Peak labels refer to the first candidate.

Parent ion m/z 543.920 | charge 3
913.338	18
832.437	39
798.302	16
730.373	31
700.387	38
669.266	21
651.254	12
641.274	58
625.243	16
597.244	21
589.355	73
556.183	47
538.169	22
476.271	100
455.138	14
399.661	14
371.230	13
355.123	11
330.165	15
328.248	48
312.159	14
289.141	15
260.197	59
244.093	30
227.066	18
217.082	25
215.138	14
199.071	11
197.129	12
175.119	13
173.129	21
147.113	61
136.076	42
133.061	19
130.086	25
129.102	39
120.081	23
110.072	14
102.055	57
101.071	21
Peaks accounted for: 147.113 (y1+ +K), 260.197 (y2+ +I), 476.271 (y4+ +SE), 589.355 (y5+ +L), 832.437 (y7+ +DQ), 455.138 (b3+ +M(+15.99)C(+47.98)R), 556.183 (b4+ +T), 669.266 (b5+ +L), 399.661 (b6++ +E), 913.338 (b7+ +D), 129.102 (y1-H2O+), 130.086 (y1-NH3+), 371.230 (y3-H2O+), 700.387 (y6-NH3+), 538.169 (b4-H2O+), 651.254 (b5-H2O+), 641.274 (a5+), 197.129 (internal TL-H2O), 199.071 (internal SE-H2O), 215.138 (internal TL), 217.082 (internal SE), 244.093 (internal DQ), 330.165 (internal LSE), 101.071 (Q immonium), 102.055 (E immonium)
Leading candidate: M(+15.99)C(+47.98)RTLEDQLSEIK - 85%
Mods: oxidation on M1 and trioxidation on C2 | Cleavages seen: 9 of 12 | Neutral mass: 1628.738 Da | Stretches of unproven order: M1-R3, S10-E11

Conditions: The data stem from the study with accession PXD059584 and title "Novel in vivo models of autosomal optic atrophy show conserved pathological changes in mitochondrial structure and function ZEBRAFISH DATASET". The sample under study is from Danio rerio. Sample details: material: larval heads. Proteins were proteolysed with trypsin. Measurements were performed with Q Exactive as the instrument. Charge deconvolution was applied to those fragments whose charge was readable.